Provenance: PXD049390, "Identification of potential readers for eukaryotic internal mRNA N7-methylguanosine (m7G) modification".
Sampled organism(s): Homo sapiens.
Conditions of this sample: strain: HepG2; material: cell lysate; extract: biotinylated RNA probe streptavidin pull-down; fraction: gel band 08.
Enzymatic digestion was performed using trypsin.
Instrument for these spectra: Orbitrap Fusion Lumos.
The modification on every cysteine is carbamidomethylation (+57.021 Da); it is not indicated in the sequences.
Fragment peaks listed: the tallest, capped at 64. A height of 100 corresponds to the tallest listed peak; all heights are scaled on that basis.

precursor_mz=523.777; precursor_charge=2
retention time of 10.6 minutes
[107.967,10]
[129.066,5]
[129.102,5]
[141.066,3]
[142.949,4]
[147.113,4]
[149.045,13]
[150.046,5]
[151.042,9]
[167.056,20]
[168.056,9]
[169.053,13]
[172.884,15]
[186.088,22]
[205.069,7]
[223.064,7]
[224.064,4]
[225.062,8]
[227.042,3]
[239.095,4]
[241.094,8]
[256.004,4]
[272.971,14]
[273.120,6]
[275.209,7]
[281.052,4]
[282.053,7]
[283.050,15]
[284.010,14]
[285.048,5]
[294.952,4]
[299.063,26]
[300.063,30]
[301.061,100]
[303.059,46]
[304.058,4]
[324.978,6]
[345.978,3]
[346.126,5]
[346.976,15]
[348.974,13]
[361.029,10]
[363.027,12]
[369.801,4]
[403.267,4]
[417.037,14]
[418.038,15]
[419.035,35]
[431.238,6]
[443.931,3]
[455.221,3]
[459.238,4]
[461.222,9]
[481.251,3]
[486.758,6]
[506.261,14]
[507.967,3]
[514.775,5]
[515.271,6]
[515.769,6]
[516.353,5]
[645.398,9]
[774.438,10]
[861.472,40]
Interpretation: GQSEEIQKK
Est. probability: 99%
Lower-ranked matches: nothing close
Share of listed intensity explained: 19%
Cleavages seen: 7 of 8
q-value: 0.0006
Protein match: Large ribosomal subunit protein eL24 (RPL24, P83731)
Neutral mass: 1045.539 Da
Residues the ladder does not order: G1-Q2
Assigned peaks: y1 +K = 147.113 | y2 +K = 275.209 | y3 +Q = 403.267 | y4 +I = 516.353 | y5 +E = 645.398 | y6 +E = 774.438 | y7 +S = 861.472 | y7++ = 431.238 | b2 +GQ = 186.088 | b3 +S = 273.120 | y1-H2O = 129.102 | y8-NH3++ = 486.758 | precursor-H2O++ = 514.775 | precursor-NH3++ = 515.271 | precursor-NH3++ isotope = 515.769